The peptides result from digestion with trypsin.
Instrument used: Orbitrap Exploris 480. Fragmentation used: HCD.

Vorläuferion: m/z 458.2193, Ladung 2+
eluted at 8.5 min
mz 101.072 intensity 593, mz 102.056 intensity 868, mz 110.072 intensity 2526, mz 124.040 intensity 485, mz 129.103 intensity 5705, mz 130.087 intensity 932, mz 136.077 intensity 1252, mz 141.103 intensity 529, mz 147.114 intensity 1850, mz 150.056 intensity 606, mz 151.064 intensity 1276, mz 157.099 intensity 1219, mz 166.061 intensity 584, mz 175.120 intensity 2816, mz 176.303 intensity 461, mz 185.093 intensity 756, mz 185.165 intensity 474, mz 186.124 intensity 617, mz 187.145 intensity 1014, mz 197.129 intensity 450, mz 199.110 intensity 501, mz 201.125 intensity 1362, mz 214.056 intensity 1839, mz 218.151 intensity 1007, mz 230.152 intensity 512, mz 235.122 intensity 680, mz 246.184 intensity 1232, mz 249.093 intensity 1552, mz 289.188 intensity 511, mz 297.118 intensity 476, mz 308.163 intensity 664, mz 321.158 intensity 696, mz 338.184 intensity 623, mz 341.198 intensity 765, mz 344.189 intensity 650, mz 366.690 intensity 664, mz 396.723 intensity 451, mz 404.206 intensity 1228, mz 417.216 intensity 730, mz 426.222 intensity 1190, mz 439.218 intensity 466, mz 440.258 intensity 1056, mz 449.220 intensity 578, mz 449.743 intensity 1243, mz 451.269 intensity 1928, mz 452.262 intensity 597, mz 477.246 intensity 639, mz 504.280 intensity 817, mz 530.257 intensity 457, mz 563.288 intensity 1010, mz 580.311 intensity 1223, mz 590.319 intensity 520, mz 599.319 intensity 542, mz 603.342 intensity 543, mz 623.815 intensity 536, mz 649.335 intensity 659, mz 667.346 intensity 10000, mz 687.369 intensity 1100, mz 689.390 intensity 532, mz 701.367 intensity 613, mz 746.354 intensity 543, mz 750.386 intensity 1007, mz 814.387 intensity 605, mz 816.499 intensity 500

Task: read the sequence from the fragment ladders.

The uncharged mass of the precursor at m/z 458.2193 (2+) is 914.424 Da.

From the C-terminus, the y series, with water plus one proton (19.018) as its origin:
y1 175.120: +156.102 = R
y2 338.184: +163.064 = Y
y3 451.269: +113.085 = L/I
y4 580.311: +129.042 = E
y5 667.346: +87.035 = S
y6 814.387: +147.041 = M(+15.99)
Gap between the last y ion and the whole peptide (MH+): 101.04 = T

Peptide match TM[Oxidation]SEIYR; calc. mass 914.417 Da. These steps cannot tell L from I.

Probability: 99%
Fragment assignments:
  102.056 imm. E
  136.077 imm. Y
  175.120 y1
  185.093 b2-CH4SO
  249.093 b2
  321.158 y2-NH3
  338.184 y2
  426.222 prec-CH4SO^2
  451.269 y3
  563.288 y4-NH3
  580.311 y4
  649.335 y5-H2O
  667.346 y5
  750.386 y6-CH4SO
  814.387 y6